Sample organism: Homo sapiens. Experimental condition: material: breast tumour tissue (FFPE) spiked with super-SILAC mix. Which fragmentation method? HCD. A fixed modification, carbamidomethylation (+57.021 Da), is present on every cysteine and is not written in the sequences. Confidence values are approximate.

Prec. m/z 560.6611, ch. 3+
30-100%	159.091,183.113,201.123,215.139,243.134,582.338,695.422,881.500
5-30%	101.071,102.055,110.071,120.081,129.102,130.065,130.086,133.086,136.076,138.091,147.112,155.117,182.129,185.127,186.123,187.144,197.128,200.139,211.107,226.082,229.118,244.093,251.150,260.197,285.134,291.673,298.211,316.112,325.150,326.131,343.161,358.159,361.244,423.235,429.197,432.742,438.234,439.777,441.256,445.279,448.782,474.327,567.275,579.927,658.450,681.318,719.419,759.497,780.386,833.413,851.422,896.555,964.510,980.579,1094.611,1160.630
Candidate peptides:
1. LELEDAIHTAILTLK [99%]
Mods: none
Precursor error: +6.5 ppm
Intensity explained: 38%
Backbone bonds with an ion: 8 of 14
Source protein: Proteasome subunit alpha type-2 (PSMA2, P25787)
Protein's organism: Homo sapiens
Neutral mass: 1678.961 Da
Peak labels:
Imm-E: 102.055
Imm-H: 110.071
y1-H2O: 129.102
y1-NH3: 130.086
y1: 147.112
a2: 215.139
b2: 243.134
y2: 260.197
internal AIL: 298.211
internal EDA: 316.112
internal LED: 358.159
y3: 361.244
internal AIHT: 423.235
internal LEDA: 429.197
y8-H2O^2: 439.777
y8^2: 448.782
y4: 474.327
y6: 658.450
y13^2: 719.419
y7: 759.497
y8: 896.555